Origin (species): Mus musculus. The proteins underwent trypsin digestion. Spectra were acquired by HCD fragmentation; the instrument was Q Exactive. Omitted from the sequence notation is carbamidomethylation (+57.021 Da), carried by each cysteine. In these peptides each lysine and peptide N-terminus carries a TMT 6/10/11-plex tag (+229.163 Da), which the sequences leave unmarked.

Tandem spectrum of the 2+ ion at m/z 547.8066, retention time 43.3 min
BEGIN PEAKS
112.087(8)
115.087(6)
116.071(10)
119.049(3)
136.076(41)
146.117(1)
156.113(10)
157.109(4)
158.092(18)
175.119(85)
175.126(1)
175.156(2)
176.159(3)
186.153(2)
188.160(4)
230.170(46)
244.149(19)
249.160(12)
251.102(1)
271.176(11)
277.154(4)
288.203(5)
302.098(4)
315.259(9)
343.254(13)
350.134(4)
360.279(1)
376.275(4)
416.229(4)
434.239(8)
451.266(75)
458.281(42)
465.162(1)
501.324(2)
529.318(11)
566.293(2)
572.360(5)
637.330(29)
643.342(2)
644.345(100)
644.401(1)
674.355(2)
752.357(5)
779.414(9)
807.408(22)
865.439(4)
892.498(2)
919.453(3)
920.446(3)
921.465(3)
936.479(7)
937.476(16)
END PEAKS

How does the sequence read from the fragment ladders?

The precursor at m/z 547.8066 with charge 2+ has a neutral mass of 1093.599 Da.

y series, C-terminal end first, starting from the mass of water plus a proton (19.018):
y1 175.119: +156.101 = R
y2 288.203: +113.084 = L/I
y3 451.266: +163.063 = Y
y4 566.293: +115.027 = D
y5 637.330: +71.037 = A
y6 752.357: +115.027 = D
Beyond the last y ion, up to the whole peptide (MH+): 342.25 = L/I with the terminal +229.16

b fragments, read from the N-terminus, starting with one proton (1.007):
b1 343.254: +342.247 = L/I with the terminal +229.16
b2 458.281: +115.027 = D
b3 529.318: +71.037 = A
b4 644.345: +115.027 = D
b5 807.408: +163.063 = Y
MH+ less water exceeds the last b ion by 269.19, corresponding to a gap (could be L/I + R, in either order)

Assigned peptide LDADYLR, theoretical mass 1093.597 Da. Telling L from I takes more than these masses.

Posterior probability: 99%
Interpreted peaks: b4 at 644.345 | y1 at 175.119 | y3 at 451.266 | tag ion at 230.170 | b2 at 458.281 | Y immonium at 136.076 | y5 at 637.330 | b5 at 807.408 | y1-NH3 at 158.092 | b1 at 343.254 | YL-CO internal at 249.160 | b3 at 529.318 | y2-NH3 at 271.176 | a1 at 315.259 | a5 at 779.414 | y3-NH3 at 434.239 | R-NH3 immonium at 112.087 | y2 at 288.203 | y6 at 752.357 | YL internal at 277.154 | DAD internal at 302.098 | y1-H2O at 157.109 | ADY internal at 350.134 | a3 at 501.324 | y4 at 566.293 | DADY internal at 465.162